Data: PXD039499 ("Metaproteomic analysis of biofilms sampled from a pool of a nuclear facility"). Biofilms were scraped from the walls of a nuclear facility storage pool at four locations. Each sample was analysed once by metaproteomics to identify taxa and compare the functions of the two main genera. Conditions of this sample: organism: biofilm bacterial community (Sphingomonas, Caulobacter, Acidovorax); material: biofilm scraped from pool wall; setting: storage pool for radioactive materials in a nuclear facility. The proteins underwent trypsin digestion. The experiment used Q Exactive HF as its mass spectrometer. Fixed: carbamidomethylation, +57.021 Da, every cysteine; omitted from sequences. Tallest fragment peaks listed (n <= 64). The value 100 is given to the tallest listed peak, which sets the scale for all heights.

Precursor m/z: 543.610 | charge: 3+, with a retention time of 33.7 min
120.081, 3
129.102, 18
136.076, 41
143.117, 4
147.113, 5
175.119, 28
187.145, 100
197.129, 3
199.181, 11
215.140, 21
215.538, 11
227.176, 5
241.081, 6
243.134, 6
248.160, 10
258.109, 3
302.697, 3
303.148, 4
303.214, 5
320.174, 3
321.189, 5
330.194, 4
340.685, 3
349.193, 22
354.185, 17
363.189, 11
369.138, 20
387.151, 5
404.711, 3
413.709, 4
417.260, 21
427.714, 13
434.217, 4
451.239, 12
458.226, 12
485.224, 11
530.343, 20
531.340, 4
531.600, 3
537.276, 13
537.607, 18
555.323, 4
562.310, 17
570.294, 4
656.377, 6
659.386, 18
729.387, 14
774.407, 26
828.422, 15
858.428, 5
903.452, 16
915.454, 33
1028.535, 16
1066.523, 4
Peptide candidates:
#1 TLEEQLSGDTHGLTK - 99%
Elemental formula: C68H113N19O27
Intensity explained: 43%
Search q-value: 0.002
Measured neutral mass: 1627.808 Da
Fragment matches: 187.145 a2, 915.454 y9, 215.140 b2, 369.138 int EEQ-H2O, 129.102 y1-H2O, 537.607 precursor-H2O+++, 1028.535 y10, 828.422 y8, 458.226 y9++, 248.160 y2, 656.377 y6, 858.428 b8, 387.151 int EEQ, 147.113 y1, 570.294 y11-NH3++, 555.323 y5, 197.129 b2-H2O, 320.174 y6-NH3++